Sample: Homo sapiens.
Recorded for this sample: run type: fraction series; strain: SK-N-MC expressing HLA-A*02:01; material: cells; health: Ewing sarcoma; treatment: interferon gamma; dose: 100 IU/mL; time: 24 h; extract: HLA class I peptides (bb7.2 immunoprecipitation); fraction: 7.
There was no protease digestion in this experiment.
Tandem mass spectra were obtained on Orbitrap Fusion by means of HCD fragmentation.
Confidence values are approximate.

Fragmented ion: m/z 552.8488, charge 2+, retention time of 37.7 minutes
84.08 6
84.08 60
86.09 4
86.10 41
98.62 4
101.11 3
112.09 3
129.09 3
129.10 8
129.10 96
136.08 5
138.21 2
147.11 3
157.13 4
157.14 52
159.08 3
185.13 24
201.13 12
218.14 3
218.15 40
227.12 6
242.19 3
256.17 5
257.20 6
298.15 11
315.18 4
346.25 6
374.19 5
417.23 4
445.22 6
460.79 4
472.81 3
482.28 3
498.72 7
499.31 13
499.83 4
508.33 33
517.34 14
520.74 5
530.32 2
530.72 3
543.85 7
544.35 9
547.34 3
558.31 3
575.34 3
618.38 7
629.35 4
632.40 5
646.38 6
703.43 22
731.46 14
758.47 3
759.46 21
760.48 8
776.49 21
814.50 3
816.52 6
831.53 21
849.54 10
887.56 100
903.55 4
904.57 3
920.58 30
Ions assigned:
- 218.15: y_2
- 346.25: y_3
- 849.54: y_7
- 920.58: y_8
- 460.79: y_8++
- 517.34: y_9++
- 185.13: b_2
- 256.17: b_3
- 499.31: b_5
- 646.38: b_6
- 759.46: b_7
- 887.56: b_8
- 508.33: b_9++
- 201.13: y_2-NH3
- 831.53: y_7-H2O
- 903.55: y_8-NH3
- 482.28: b_5-NH3
- 629.35: b_6-NH3
- 315.18: b_6-NH3++
- 157.14: a_2
- 618.38: a_6
- 731.46: a_7
- 543.85: precursor-H2O++
- 544.35: precursor-NH3++
- 159.08: internal AS
- 242.19: internal LK
- 257.20: internal KK
- 84.08: immonium K-NH3
- 86.10: immonium L/I
- 101.11: immonium K
- 112.09: immonium R-NH3
Proposed peptides:
#1 ALASRFLKKA [almost certain]
PTMs: none | Chemical formula: C51H89N15O12 | Intensity explained: 67% | Cleavages seen: 8 of 9 | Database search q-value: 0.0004 | Order taken from the database: S4-R5